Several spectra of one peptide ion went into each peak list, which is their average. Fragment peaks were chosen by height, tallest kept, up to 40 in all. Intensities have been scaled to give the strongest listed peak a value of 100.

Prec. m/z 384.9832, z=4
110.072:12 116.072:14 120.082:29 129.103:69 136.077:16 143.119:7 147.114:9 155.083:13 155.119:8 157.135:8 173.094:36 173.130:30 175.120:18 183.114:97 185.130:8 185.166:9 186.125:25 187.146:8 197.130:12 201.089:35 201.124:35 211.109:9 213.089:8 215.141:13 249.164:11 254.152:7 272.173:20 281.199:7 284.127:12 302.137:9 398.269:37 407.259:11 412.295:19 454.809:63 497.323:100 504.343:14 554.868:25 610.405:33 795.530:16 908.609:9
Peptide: EVAETVLGKLPKPR
Est. probability: 99%
Molecular formula: C69H121N19O20
Share of listed intensity explained: 57%
From protein: tRNA modification GTPase MnmE (mnmE, P25522)
Taxon: Escherichia coli
Stretches of unproven order: E1-E4, G8-K9, P11-K12
Peak annotations: internal AE-CO (173.094), y1 (175.120), internal GK (186.125), internal AE (201.089), a2 (201.124), b2-H2O (211.109), y4 2+ (249.164), y2 (272.173), internal AET-H2O (284.127), internal AET (302.137), y7 2+ (398.269), internal LGKL (412.295), y8 2+ (454.809), y4 (497.323), y9 2+ (504.343), y10 2+ (554.868), y5 (610.405), y7 (795.530), y8 (908.609)

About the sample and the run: The sample under study is from Escherichia coli. Ions fragmented via HCD.